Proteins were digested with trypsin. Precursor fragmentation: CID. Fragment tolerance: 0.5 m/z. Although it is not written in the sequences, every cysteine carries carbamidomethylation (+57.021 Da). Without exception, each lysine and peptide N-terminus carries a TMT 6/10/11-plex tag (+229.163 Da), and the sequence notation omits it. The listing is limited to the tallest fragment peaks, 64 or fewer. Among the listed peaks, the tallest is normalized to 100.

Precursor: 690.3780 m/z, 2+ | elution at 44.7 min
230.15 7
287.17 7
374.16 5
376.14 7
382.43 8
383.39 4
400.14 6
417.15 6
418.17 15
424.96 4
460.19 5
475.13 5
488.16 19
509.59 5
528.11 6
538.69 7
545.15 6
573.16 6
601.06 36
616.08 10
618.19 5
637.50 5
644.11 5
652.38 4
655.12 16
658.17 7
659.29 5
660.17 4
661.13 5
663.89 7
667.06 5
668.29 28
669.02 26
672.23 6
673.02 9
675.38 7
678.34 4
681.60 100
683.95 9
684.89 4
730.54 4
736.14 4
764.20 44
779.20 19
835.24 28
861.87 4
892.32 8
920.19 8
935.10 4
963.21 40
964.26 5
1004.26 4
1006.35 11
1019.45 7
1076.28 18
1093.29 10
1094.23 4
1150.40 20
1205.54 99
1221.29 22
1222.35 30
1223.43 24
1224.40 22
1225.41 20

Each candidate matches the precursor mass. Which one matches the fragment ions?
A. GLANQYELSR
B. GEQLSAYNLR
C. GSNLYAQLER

C.

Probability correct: 0.99
Ions assigned:
* 374.16 = b2+
* 400.14 = y3-NH3+
* 417.15 = y3+
* 460.19 = a3+
* 488.16 = b3+
* 528.11 = y4-NH3+
* 545.15 = y4+
* 573.16 = a4+
* 601.06 = b4+
* 616.08 = y5+
* 681.60 = precursor-H2O++
* 764.20 = b5+
* 779.20 = y6+
* 835.24 = b6+
* 892.32 = y7+
* 963.21 = b7+
* 964.26 = b7+ M+1
* 1006.35 = y8+
* 1076.28 = b8+ or y9-NH3+
* 1093.29 = y9+
* 1094.23 = y9+ M+1
* 1205.54 = b9+